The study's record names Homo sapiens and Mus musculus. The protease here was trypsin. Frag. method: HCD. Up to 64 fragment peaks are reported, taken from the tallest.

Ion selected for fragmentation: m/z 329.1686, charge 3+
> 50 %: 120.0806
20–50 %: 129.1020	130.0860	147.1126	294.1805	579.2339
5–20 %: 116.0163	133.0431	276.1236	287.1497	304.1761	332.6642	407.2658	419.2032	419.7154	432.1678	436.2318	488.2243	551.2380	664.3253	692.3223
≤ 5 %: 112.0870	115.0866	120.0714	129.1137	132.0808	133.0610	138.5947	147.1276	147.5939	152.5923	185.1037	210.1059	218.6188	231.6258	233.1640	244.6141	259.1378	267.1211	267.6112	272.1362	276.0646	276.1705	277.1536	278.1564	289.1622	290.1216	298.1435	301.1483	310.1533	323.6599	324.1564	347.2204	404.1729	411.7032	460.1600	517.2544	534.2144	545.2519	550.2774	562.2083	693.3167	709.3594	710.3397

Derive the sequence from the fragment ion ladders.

Neutral precursor mass: 984.484 Da, from m/z 329.1686 at charge 3+.

y ladder from the C-terminus, baseline water + proton = 19.018:
y1 147.1126: +128.0948 = K
y2 294.1805: +147.0679 = F
y3 407.2658: +113.0853 = L/I
How far from the last y ion to MH+? 578.23 = an open gap

b series | from N-terminus | start H+ (1.007):
b2 304.1761: +303.1688 = maybe F + R; order not shown
b3 419.2032: +115.0271 = D
b4 579.2339: +160.0307 = C(+57.02)
b5 692.3223: +113.0884 = L/I
Going from the last b ion to the whole peptide (MH+ minus water): 275.16 = maybe F + K; order not shown

So far the sequence reads (303.1688 Da)DC(cam)LFK, with masses in place of the unread parts. L = Leu or Ile.

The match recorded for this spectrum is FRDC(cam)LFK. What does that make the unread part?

303.1688 = FR (calculated 303.170)
The peptide's calculated mass is 984.485 Da.

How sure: 0.99
Ion assignments: 112.09 [immonium R-NH3] | 120.08 [immonium F] | 129.10 [y1-H2O] | 129.11 [immonium R] | 130.09 [y1-NH3] | 133.04 [immonium C(cam)] | 147.11 [y1] | 147.59 [y2++] | 152.59 [b2++] | 210.11 [b3++] | 272.14 [int RD] | 276.06 [int DC(cam)] | 276.17 [y2-H2O] | 277.15 [y2-NH3] | 287.15 [b2-NH3] | 290.12 [b4++] | 294.18 [y2] | 304.18 [b2] | 332.66 [y5-H2O++] | 407.27 [y3] | 419.20 [b3] | 419.72 [y6++] | 432.17 [int RDC(cam)] | 545.25 [int RDC(cam)L] | 551.24 [a4] | 562.21 [b4-NH3] | 579.23 [b4] | 664.33 [a5] | 692.32 [b5]